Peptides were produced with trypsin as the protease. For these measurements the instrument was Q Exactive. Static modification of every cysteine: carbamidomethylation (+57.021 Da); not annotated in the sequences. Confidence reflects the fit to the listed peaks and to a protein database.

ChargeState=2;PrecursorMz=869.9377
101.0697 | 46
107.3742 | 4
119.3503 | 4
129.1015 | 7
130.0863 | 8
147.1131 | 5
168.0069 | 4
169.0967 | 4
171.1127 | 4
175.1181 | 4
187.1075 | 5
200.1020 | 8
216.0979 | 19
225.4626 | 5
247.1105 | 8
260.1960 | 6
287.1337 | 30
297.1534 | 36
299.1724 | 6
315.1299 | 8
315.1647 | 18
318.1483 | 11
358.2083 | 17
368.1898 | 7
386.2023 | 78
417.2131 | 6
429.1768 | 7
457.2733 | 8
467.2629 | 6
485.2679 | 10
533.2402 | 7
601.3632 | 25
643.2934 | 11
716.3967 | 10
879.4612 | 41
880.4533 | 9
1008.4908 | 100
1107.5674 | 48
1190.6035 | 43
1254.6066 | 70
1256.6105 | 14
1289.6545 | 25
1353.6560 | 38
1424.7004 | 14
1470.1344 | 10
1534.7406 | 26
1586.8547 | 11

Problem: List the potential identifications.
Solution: VSQAVM(ox)VEYDNGGLIK
Confidence in the match: 0.99

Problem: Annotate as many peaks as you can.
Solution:
m/z 147.1131: y1 +K
m/z 260.1960: y2 +I
m/z 601.3632: y6
m/z 716.3967: y7 +D
m/z 879.4612: y8 +Y
m/z 1008.4908: y9 +E
m/z 1107.5674: y10 +V
m/z 1254.6066: y11 +M(ox)
m/z 1353.6560: y12 +V
m/z 1424.7004: y13 +A
m/z 187.1075: b2 +VS
m/z 315.1647: b3 +Q
m/z 386.2023: b4 +A
m/z 485.2679: b5 +V
m/z 129.1015: y1-H2O
m/z 130.0863: y1-NH3
m/z 1190.6035: y11-CH4SO
m/z 1534.7406: y14-H2O
m/z 169.0967: b2-H2O
m/z 297.1534: b3-H2O
m/z 368.1898: b4-H2O
m/z 467.2629: b5-H2O
m/z 358.2083: a4
m/z 457.2733: a5
m/z 171.1127: int. AV
m/z 200.1020: int. QA
m/z 216.0979: int. SQ
m/z 247.1105: int. VM(ox)
m/z 287.1337: int. SQA
m/z 299.1724: int. QAV
m/z 318.1483: int. AVM(ox)
m/z 417.2131: int. AVM(ox)V
m/z 101.0697: Imm-Q

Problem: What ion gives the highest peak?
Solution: m/z 1008.4908 is assigned as y9, that is, the last 9 residues (EYDNGGLIK), charge 1+.

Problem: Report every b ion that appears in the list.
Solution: b2, b3, b4 and b5.